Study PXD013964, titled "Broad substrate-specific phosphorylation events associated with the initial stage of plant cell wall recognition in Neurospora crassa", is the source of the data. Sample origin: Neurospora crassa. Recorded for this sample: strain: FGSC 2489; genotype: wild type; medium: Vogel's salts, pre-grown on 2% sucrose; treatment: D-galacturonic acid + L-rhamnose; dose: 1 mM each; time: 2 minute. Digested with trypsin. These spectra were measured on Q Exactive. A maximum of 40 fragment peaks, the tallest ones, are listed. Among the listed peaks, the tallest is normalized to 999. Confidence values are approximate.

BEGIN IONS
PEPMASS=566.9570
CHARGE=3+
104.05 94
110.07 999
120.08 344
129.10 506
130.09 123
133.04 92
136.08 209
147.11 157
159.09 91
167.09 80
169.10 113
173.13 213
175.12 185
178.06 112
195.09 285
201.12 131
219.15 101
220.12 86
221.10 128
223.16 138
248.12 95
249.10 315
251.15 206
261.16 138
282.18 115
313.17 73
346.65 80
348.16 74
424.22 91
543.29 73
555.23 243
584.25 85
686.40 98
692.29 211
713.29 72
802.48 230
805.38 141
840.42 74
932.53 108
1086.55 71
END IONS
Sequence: QHVFTPAILHGYC[Carbamidomethyl]R, 0.90
Elemental formula: C77H115N23O19S
Calculated mass: 1697.8460 Da
Intensity explained: 59%
Bonds covered: 5 of 13
From protein: Putative gamma-glutamylcyclotransferase (NCU01381, Q1K702)
Protein positions: 60-73
Residues the ladder does not order: Q1-T5, P6-I8, G11-C13
Assigned peaks: 110.07 is Imm-H, 120.08 is Imm-F, 249.10 is b2-NH3, 195.09 is int HG, 555.23 is y4, 692.29 is y5, 136.08 is Imm-Y, 251.15 is int LH, 175.12 is y1, 805.38 is y6, 223.16 is int LH-CO, 282.18 is int PAI, 169.10 is int PA, 248.12 is b2-H2O, 133.04 is Imm-C(cam), 167.09 is int HG-CO, 346.65 is y5 2+, 348.16 is b3-NH3, 1086.55 is y9